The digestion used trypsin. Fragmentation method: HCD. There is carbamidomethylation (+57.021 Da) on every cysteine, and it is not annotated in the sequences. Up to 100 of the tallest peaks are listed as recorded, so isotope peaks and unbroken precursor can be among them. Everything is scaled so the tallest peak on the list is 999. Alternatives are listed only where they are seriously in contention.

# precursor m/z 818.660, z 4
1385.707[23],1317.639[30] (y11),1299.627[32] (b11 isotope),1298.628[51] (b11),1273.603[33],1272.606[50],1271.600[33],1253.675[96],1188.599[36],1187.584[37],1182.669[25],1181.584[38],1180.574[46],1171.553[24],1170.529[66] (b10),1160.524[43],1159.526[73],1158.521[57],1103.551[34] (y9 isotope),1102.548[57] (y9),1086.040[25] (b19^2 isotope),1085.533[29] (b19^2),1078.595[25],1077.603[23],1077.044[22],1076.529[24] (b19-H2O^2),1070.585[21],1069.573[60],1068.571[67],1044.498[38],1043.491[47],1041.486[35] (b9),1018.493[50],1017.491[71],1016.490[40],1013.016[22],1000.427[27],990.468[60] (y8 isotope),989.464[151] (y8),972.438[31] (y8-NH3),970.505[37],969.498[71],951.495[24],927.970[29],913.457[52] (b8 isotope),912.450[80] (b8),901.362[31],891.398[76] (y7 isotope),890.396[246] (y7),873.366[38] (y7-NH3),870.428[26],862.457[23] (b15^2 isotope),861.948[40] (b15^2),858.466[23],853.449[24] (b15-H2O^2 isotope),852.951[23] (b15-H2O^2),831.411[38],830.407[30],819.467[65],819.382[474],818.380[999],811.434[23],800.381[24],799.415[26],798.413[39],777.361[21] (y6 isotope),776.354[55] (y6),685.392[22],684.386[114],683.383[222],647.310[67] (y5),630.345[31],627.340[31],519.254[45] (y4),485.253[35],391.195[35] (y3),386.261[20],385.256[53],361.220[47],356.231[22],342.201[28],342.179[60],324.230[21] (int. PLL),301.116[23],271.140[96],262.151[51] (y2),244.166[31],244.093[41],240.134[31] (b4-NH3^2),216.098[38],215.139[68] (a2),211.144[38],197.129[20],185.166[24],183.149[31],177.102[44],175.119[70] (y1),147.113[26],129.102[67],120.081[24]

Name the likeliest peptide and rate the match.
EIPREESAEEKPLLTMTSQLVNEQQESR - secure, 99%

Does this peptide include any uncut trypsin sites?
1 left uncut: after R4.

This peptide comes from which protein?
PEX5-related protein (PEX5L, Q8IYB4), residues 48 to 75.